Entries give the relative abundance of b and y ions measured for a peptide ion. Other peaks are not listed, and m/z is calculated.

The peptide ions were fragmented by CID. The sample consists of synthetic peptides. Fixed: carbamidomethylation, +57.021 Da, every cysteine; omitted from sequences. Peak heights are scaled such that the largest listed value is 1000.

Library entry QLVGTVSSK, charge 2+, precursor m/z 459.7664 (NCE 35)
[
1. 578.314 | 1000 [y6]
2. 420.245 | 523 [y4]
3. 677.383 | 475 [y7]
4. 339.195 | 422 [y7²⁺]
5. 321.177 | 305 [y3]
6. 242.150 | 206 [b2]
7. 521.293 | 153 [y5]
8. 341.218 | 101 [b3]
9. 234.145 | 97 [y2]
10. 147.113 | 68 [y1]
11. 772.420 | 61 [b8]
12. 289.661 | 38 [y6²⁺]
13. 261.150 | 29 [y5²⁺]
14. 598.356 | 24 [b6]
15. 398.240 | 21 [b4]
16. 790.467 | 19 [y8]
17. 499.287 | 18 [b5]
18. 685.388 | 15 [b7]
]

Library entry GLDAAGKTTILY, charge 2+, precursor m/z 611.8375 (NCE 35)
[
1. 521.301 | 1000 [b11²⁺]
2. 928.510 | 855 [b10]
3. 1041.594 | 363 [b11]
4. 295.165 | 351 [y2]
5. 795.461 | 322 [y7]
6. 464.759 | 305 [b10²⁺]
7. 428.214 | 241 [b5]
8. 866.498 | 119 [y8]
9. 815.426 | 113 [b9]
10. 182.081 | 80 [y1]
11. 286.140 | 64 [b3]
12. 357.177 | 57 [b4]
13. 485.235 | 51 [b6]
14. 714.378 | 47 [b8]
15. 408.217 | 41 [b9²⁺]
16. 408.249 | 41 [y3]
17. 738.440 | 39 [y6]
18. 937.535 | 35 [y9]
19. 526.785 | 26 [y10²⁺]
20. 509.297 | 21 [y4]
21. 1052.562 | 21 [y10]
22. 583.327 | 5 [y11²⁺]
23. 469.271 | 4 [y9²⁺]
24. 398.234 | 4 [y7²⁺]
25. 171.113 | 1 [b2]
]

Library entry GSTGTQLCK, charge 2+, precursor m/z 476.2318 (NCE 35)
[
1. 805.351 | 1000 [b8]
2. 706.355 | 990 [y6]
3. 447.721 | 763 [y8²⁺]
4. 147.113 | 370 [y1]
5. 404.178 | 344 [b5]
6. 404.205 | 344 [y7²⁺]
7. 246.108 | 287 [b3]
8. 532.236 | 135 [b6]
9. 420.228 | 60 [y3]
10. 353.681 | 49 [y6²⁺]
11. 649.334 | 35 [y5]
12. 807.403 | 27 [y7]
13. 645.320 | 14 [b7]
14. 307.143 | 14 [y2]
15. 303.130 | 14 [b4]
16. 548.286 | 6 [y4]
17. 894.435 | 5 [y8]
18. 325.171 | 3 [y5²⁺]
]